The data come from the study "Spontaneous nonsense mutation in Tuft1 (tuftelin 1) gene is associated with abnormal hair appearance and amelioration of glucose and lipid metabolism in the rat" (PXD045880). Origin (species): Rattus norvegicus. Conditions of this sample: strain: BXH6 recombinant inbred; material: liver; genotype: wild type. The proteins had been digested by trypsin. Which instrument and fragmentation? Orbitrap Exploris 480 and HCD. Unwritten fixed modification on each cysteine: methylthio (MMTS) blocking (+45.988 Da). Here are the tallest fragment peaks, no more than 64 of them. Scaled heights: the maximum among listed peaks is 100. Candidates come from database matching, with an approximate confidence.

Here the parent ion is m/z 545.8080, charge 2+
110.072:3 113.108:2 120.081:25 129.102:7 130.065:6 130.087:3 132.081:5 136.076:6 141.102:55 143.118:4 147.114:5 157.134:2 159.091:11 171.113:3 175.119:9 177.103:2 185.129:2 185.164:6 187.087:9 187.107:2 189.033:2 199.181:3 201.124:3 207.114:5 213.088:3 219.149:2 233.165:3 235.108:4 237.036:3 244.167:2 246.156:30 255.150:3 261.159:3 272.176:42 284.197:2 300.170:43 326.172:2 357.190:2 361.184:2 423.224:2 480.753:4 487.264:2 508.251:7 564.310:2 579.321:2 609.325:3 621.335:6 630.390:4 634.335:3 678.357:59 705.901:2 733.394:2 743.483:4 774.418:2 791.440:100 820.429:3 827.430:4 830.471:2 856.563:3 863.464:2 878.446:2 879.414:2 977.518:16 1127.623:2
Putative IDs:
1. IWLGLFDAR (confidence 99%)
Mods: none
Chemical formula: C53H79N13O12
Calculated mass: 1089.5971 Da
Error: +4.0 ppm
Matched intensity: 66%
Bond coverage: 8 of 8
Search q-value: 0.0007
Protein: ArfGAP with FG repeats 2 (Agfg2, A0A8I6GAX8)
Residues: 111-119
Peaks accounted for:
  175.119 y(1)
  246.156 y(2)
  361.184 y(3)
  508.251 y(4)
  621.335 y(5)
  678.357 y(6)
  791.440 y(7)
  977.518 y(8)
  300.170 b(2)
  774.418 y(7)-NH3
  480.753 y(8)-NH3++
  272.176 a(2)
  143.118 int(LG-CO)
  171.113 int(LG)
  233.165 int(LF-CO)
  261.159 int(LF)
  284.197 int(LGL)
  357.190 int(WLG)
  120.081 Imm-F
  159.091 Imm-W